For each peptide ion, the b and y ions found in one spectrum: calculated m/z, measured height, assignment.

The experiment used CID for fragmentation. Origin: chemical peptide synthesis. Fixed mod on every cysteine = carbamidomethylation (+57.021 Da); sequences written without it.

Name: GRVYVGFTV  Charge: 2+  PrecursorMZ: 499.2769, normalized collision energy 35
mz 440.737 abund 100 b8++ | mz 779.420 abund 52 b7 | mz 219.134 abund 28 y2 | mz 575.330 abund 22 b5 | mz 880.468 abund 21 b8 | mz 476.262 abund 12 b4
mz 522.292 abund 5 y5 | mz 423.224 abund 5 y4 | mz 632.352 abund 5 b6 | mz 390.214 abund 5 b7++ | mz 470.766 abund 4 y8++ | mz 366.202 abund 3 y3
mz 784.424 abund 2 y7 | mz 313.198 abund 1 b3 | mz 685.356 abund 1 y6 | mz 214.130 abund 1 b2 | mz 288.169 abund 1 b5++ | mz 940.525 abund 1 y8

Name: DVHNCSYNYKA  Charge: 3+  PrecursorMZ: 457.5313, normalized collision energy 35
mz 495.256 abund 100 y4 | mz 658.320 abund 49 y5 | mz 357.137 abund 27 b6++ | mz 381.213 abund 23 y3 | mz 438.669 abund 21 b7++ | mz 578.746 abund 21 y9++
mz 713.267 abund 17 b6 | mz 641.269 abund 16 b10++ | mz 329.663 abund 14 y5++ | mz 745.352 abund 6 y6 | mz 313.621 abund 6 b5++ | mz 577.222 abund 5 b9++
mz 626.235 abund 5 b5 | mz 1153.437 abund 4 b9 | mz 373.179 abund 4 y6++ | mz 248.132 abund 4 y4++ | mz 876.331 abund 4 b7 | mz 218.150 abund 3 y2
mz 466.204 abund 3 b4 | mz 215.103 abund 2 b2 | mz 352.162 abund 1 b3 | mz 990.373 abund 1 b8 | mz 628.280 abund 1 y10++ | mz 510.216 abund 1 y8++
mz 453.195 abund 1 y7++ | mz 191.110 abund 1 y3++ | mz 905.382 abund 1 y7 | mz 1156.484 abund 1 y9

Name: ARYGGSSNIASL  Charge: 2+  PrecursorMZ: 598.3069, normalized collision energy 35
mz 532.760 abund 100 b11++ | mz 977.480 abund 49 b10 | mz 906.443 abund 39 b9 | mz 489.244 abund 29 b10++ | mz 219.134 abund 23 y2 | mz 453.725 abund 18 b9++
mz 505.252 abund 10 b5 | mz 290.171 abund 9 y3 | mz 793.359 abund 8 b8 | mz 679.316 abund 3 b7 | mz 968.468 abund 3 y10 | mz 1064.512 abund 3 b11
mz 228.146 abund 2 b2 | mz 403.255 abund 2 y4 | mz 517.298 abund 2 y5 | mz 448.230 abund 2 b4 | mz 397.183 abund 2 b8++ | mz 805.405 abund 1 y9
mz 748.384 abund 1 y8 | mz 391.209 abund 1 b3 | mz 592.284 abund 1 b6 | mz 691.362 abund 1 y7 | mz 340.162 abund 1 b7++ | mz 604.330 abund 1 y6
mz 1124.569 abund 1 y11

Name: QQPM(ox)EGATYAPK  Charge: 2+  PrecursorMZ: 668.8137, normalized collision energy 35
mz 540.755 abund 100 y10++ | mz 1080.503 abund 36 y10 | mz 650.351 abund 12 y6 | mz 579.314 abund 10 y5 | mz 707.372 abund 9 y7 | mz 244.166 abund 8 y2
mz 315.203 abund 7 y3 | mz 257.124 abund 7 b2 | mz 836.415 abund 5 y8 | mz 478.266 abund 3 y4 | mz 630.255 abund 2 b5 | mz 1093.462 abund 2 b10
mz 1190.515 abund 2 b11 | mz 1022.425 abund 1 b9 | mz 354.177 abund 1 b3 | mz 354.190 abund 1 y7++ | mz 758.314 abund 1 b7 | mz 983.450 abund 1 y9
mz 1208.562 abund 1 y11 | mz 492.229 abund 1 y9++ | mz 325.679 abund 1 y6++ | mz 687.277 abund 1 b6

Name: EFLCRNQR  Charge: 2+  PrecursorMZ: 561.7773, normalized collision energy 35
mz 497.256 abund 100 y7++ | mz 417.220 abund 14 y3 | mz 948.436 abund 14 b7 | mz 277.118 abund 6 b2 | mz 423.722 abund 5 y6++ | mz 175.119 abund 5 y1
mz 706.334 abund 5 b5 | mz 303.178 abund 5 y2 | mz 820.377 abund 4 b6 | mz 367.180 abund 3 y5++ | mz 390.202 abund 2 b3 | mz 846.436 abund 1 y6
mz 287.164 abund 1 y4++ | mz 733.352 abund 1 y5 | mz 573.322 abund 1 y4 | mz 474.721 abund 1 b7++ | mz 550.233 abund 1 b4 | mz 353.671 abund 1 b5++
mz 993.505 abund 1 y7

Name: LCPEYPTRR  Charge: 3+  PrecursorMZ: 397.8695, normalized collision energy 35
mz 459.743 abund 100 y7++ | mz 274.122 abund 15 b2 | mz 346.696 abund 4 y5++ | mz 539.759 abund 3 y8++ | mz 500.217 abund 1 b4 | mz 411.217 abund 1 y6++
mz 175.119 abund 1 y1 | mz 371.175 abund 1 b3 | mz 529.320 abund 1 y4 | mz 265.164 abund 1 y4++ | mz 692.384 abund 1 y5 | mz 663.281 abund 1 b5
mz 166.114 abund 1 y2++ | mz 821.426 abund 1 y6 | mz 432.268 abund 1 y3 | mz 331.220 abund 1 y2

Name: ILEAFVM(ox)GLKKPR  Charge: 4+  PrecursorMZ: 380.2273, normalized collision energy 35
mz 468.939 abund 100 y12+++ | mz 472.789 abund 63 y8++ | mz 423.255 abund 57 y7++ | mz 581.842 abund 42 y10++ | mz 431.245 abund 38 y11+++ | mz 227.175 abund 23 b2
mz 546.323 abund 21 y9++ | mz 364.551 abund 20 y9+++ | mz 349.737 abund 14 y6++ | mz 427.255 abund 13 b4 | mz 574.324 abund 13 b5 | mz 315.529 abund 7 y8+++
mz 646.363 abund 6 y11++ | mz 356.218 abund 4 b3 | mz 272.172 abund 3 y2 | mz 400.267 abund 2 y3 | mz 673.392 abund 2 b6 | mz 282.506 abund 2 y7+++
mz 448.597 abund 2 b12+++ | mz 233.494 abund 1 y6+++ | mz 175.119 abund 1 y1 | mz 321.227 abund 1 y5++ | mz 528.362 abund 1 y4 | mz 264.684 abund 1 y4++
mz 559.818 abund 1 b10++ | mz 136.589 abund 1 y2++ | mz 416.246 abund 1 b11+++ | mz 672.391 abund 1 b12++ | mz 641.446 abund 1 y5 | mz 820.427 abund 1 b7
mz 877.449 abund 1 b8